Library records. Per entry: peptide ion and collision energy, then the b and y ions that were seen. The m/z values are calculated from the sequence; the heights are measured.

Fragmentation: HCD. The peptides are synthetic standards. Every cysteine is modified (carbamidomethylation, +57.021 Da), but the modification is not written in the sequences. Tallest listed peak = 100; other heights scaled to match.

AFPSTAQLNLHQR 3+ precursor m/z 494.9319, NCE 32
175.119 35 y1
219.113 36 b2
220.622 4 y3^2+
303.178 44 y2
334.185 5 y5^2+
390.727 5 y6^2+
440.236 73 y3
454.757 19 y7^2+
490.275 46 y8^2+
540.799 64 y9^2+
553.320 44 y4
584.315 93 y10^2+
632.841 100 y11^2+
667.363 94 y5
780.448 72 y6
908.506 48 y7
979.543 38 y8
1080.591 24 y9
1167.623 16 y10

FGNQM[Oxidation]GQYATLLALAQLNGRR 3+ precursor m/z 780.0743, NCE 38
175.119 58 y1
205.097 19 b2
319.140 15 b3
499.796 12 y9^2+
663.404 25 y12^2+
698.923 45 y13^2+
780.454 91 y14^2+
814.464 12 y7
844.484 20 y15^2+
872.995 100 y16^2+
946.512 13 y17^2+
998.585 17 y9

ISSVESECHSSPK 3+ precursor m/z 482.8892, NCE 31
147.113 28 y1
201.123 42 b2
244.166 41 y2
288.155 2 b3
331.198 14 y3
358.163 6 y6^2+
418.230 15 y4
466.201 30 y8^2+
516.266 8 b5
530.722 53 y9^2+
555.289 12 y5
580.256 43 y10^2+
623.772 61 y11^2+
667.288 100 y12^2+
715.319 21 y6
844.362 13 y7
931.394 52 y8
1060.436 47 y9
1159.505 5 y10

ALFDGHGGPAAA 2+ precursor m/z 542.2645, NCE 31
161.092 43 y2
185.128 45 b2
329.182 6 y4
332.197 3 b3
378.177 2 b8^2+
426.704 5 b9^2+
443.225 2 y6
450.204 2 y10^2+
462.222 9 b10^2+
497.741 2 b11^2+
580.284 6 y7
637.305 18 y8
641.304 7 b6
698.326 6 b7
752.332 32 y9
755.347 30 b8
852.400 11 b9
899.401 100 y10
923.437 66 b10
994.474 15 b11
1012.485 2 y11

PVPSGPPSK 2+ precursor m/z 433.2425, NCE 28
147.113 3 y1
197.128 34 b2
335.182 48 y7^2+
384.716 2 y8^2+
428.250 4 y4
485.272 5 y5
572.304 7 y6
669.357 100 y7
768.425 2 y8

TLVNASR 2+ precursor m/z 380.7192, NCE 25
175.119 11 y1
215.139 31 b2
262.151 2 y2
273.653 2 y5^2+
314.207 1 b3
333.188 5 y3
447.231 39 y4
546.299 100 y5
586.320 4 b6
659.383 4 y6

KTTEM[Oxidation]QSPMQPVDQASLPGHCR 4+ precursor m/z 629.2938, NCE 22
175.119 1 y1
304.141 1 b5^2+
313.645 5 y5^2+
335.150 1 y2
368.171 2 b6^2+
411.687 10 b7^2+
413.703 1 y7^2+
446.219 22 y12^3+
449.222 1 y8^2+
460.213 9 b8^2+
488.905 3 y13^3+
513.251 1 y9^2+
525.733 5 b9^2+
564.936 13 y15^3+
570.764 6 y10^2+
589.763 20 b10^2+
593.947 3 y16^3+
607.276 2 b5
620.299 7 y11^2+
626.283 9 y5
638.289 2 b11^2+
668.825 100 y12^2+
687.823 1 b12^2+
732.854 11 y13^2+
735.334 5 b6
798.375 3 y14^2+
822.366 13 b7
826.399 2 y7
846.901 14 y15^2+
890.417 1 y16^2+
1050.459 5 b9
1178.518 5 b10

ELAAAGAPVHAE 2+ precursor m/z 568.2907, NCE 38
148.060 11 y1
219.098 8 y2
243.134 50 b2
312.161 1 y6^2+
314.171 28 b3
356.156 100 y3
376.190 1 y8^2+
385.208 7 b4
455.225 6 y4
456.245 1 b5
503.769 1 y11^2+
513.267 1 b6
552.278 59 y5
584.304 1 b7
623.315 9 y6
680.336 25 y7
751.373 23 y8
822.410 11 y9
893.448 12 y10

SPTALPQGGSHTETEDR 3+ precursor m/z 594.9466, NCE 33
175.119 7 y1
185.092 11 b2
286.140 4 b3
290.146 4 y2
357.177 12 b4
444.196 1 y7^2+
470.261 5 b5
520.236 3 y4
544.734 5 y10^2+
608.763 4 y11^2+
649.279 7 y5
657.289 100 y12^2+
713.831 14 y13^2+
749.350 5 y14^2+
750.326 6 y6
799.874 7 y15^2+
887.385 3 y7
1031.439 2 y9
1088.460 10 y10
1216.519 3 y11
1313.572 4 y12

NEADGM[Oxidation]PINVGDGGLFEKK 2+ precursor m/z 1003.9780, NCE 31
147.113 7 y1
244.093 47 b2
275.208 17 y2
315.130 12 b3
404.250 7 y3
430.157 8 b4
487.178 13 b5
551.319 11 y4
582.306 3 y11^2+
634.214 19 b6
664.403 4 y5
687.375 22 y13^2+
721.424 4 y6
760.893 3 y14^2+
778.446 44 y7
789.403 6 y15^2+
844.351 5 b8
882.435 6 y17^2+
893.473 5 y8
950.494 57 y9
1049.563 18 y10
1057.462 5 b10
1163.605 43 y11
1276.690 8 y12
1373.742 100 y13
1577.799 5 y15
1763.863 3 y17

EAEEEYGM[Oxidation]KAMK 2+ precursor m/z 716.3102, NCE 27
147.113 45 y1
201.087 37 b2
278.153 34 y2
330.130 33 b3
349.190 29 y3
422.706 4 y7^2+
459.172 20 b4
477.285 16 y4
487.228 8 y8^2+
542.219 8 b9^2+
551.749 36 y9^2+
577.737 10 b10^2+
588.215 21 b5
616.270 80 y10^2+
624.321 10 y5
643.257 1 b11^2+
651.789 43 y11^2+
681.342 83 y6
751.278 9 b6
808.300 3 b7
844.406 100 y7
973.448 58 y8
1083.430 5 b9
1102.491 45 y9
1154.467 17 b10
1231.533 23 y10
1285.508 22 b11

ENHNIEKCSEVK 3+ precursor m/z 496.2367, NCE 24
147.113 43 y1
244.093 13 b2
246.181 100 y2
375.694 22 y6^2+
462.256 15 y4
495.195 12 b4
553.779 18 y9^2+
608.279 16 b5
621.264 69 b10^2+
622.309 98 y10^2+
670.799 26 b11^2+
737.321 21 b6
750.381 28 y6

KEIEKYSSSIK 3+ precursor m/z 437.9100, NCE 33
147.113 71 y1
258.145 18 b2
260.197 22 y2
261.150 1 y5^2+
342.682 4 y6^2+
347.229 17 y3
371.229 22 b3
396.219 3 b6^2+
406.729 12 y7^2+
434.261 34 y4
439.735 2 b7^2+
471.251 5 y8^2+
483.251 18 b8^2+
500.271 19 b4
521.293 100 y5
526.767 2 b9^2+
527.793 9 y9^2+
583.309 18 b10^2+
592.314 14 y10^2+
628.366 13 b5
684.356 55 y6
791.430 1 b6
812.451 15 y7
878.462 1 b7
941.494 14 y8
1052.526 3 b9

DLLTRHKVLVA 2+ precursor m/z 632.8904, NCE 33
189.123 19 y2
229.118 31 b2
302.207 3 y3
342.202 5 b3
432.756 65 b7^2+
443.250 2 b4
462.293 2 y8^2+
482.290 99 b8^2+
518.835 4 y9^2+
529.371 2 y5
538.832 100 b9^2+
575.377 4 y10^2+
588.367 82 b10^2+
599.351 13 b5
736.410 12 b6
822.531 1 y7
864.505 16 b7
923.578 7 y8
963.573 13 b8
1036.663 4 y9
1076.657 5 b9